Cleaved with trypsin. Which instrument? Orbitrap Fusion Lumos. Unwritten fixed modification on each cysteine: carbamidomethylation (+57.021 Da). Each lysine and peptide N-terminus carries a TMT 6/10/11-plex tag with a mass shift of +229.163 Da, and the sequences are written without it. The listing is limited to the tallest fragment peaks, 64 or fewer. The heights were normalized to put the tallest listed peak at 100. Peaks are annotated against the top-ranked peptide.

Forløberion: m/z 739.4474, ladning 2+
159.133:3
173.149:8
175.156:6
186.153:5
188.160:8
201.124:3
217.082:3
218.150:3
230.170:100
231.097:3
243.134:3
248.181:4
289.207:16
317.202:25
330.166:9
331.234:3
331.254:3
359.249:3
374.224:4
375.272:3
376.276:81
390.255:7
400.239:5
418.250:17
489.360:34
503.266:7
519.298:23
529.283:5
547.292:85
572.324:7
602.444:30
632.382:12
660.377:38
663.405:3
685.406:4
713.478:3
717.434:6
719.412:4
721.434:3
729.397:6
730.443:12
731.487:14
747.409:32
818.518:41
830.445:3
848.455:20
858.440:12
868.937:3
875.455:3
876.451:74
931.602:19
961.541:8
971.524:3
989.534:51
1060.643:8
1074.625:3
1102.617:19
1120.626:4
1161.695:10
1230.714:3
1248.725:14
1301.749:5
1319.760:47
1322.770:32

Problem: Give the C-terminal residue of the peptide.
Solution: Lysine, written K.

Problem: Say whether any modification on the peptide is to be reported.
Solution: The answer is no.

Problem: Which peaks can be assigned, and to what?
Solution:
* 230.17 = cleaved tag
* 547.29 = b3
* 376.28 = y1
* 876.45 = b6
* 989.53 = b7
* 818.52 = y5
* 660.38 = b4
* 489.36 = y2
* 747.41 = b5
* 602.44 = y3
* 317.20 = b1
* 519.30 = a3
* 848.46 = a6
* 1102.62 = b8
* 931.60 = y6
* 418.25 = b2
* 289.21 = a1
* 731.49 = y4
* 730.44 = precursor-H2O^2+
* 632.38 = a4
* 858.44 = b6-H2O
* 1161.70 = y8
* 330.17 = int(EIS)
* 961.54 = a7
* 1060.64 = y7
* 390.26 = a2
* 729.40 = b5-H2O
* 529.28 = b3-H2O
* 400.24 = b2-H2O
* 719.41 = a5
* 1074.63 = a8
* 971.52 = b7-H2O
* 713.48 = y4-H2O
* 231.10 = int(TE)
* 359.25 = y1-NH3
* 243.13 = int(EI)
* 217.08 = int(SE)
* 201.12 = int(IS)

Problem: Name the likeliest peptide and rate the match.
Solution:
- STEISELIK - firm

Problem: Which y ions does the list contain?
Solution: y1, y2, y3, y4, y5, y6, y7 and y8.

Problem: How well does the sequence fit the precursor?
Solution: By calculation the m/z is 739.4475, which means an error of -0.2 ppm.

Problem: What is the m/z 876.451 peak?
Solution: m/z 876.451 represents b6, namely the first 6 residues (STEISE), charge 1+.